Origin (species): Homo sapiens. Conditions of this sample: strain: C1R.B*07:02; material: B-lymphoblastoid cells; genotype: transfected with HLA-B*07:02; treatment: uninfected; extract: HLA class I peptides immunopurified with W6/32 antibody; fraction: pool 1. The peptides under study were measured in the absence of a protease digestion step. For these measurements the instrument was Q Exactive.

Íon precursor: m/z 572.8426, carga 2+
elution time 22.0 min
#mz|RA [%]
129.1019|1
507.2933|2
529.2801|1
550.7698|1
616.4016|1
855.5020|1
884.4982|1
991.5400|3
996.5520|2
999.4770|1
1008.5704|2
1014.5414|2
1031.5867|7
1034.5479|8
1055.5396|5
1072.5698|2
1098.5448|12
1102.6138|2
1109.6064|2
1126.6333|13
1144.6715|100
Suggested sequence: RTRDVVKSAL
Estimated probability: 90%
PTMs: none
Elemental formula: C48H89N17O15
Monoisotopic mass: 1143.6724 Da
Precursor error: -1.5 ppm
Intensity explained: 4%
Cleavages seen: 3 of 9
Protein: RRP12-like protein (RRP12, Q5JTH9)
Residues: 954-963
Measured neutral mass: 1143.671 Da
Stretches of unproven order: R1-D4, V5-K7, S8-A9
Peak labels: [(996.5520, "b9-NH3+"), (507.2933, "b9++"), (855.5020, "b7+"), (529.2801, "b4+"), (616.4016, "y6+")]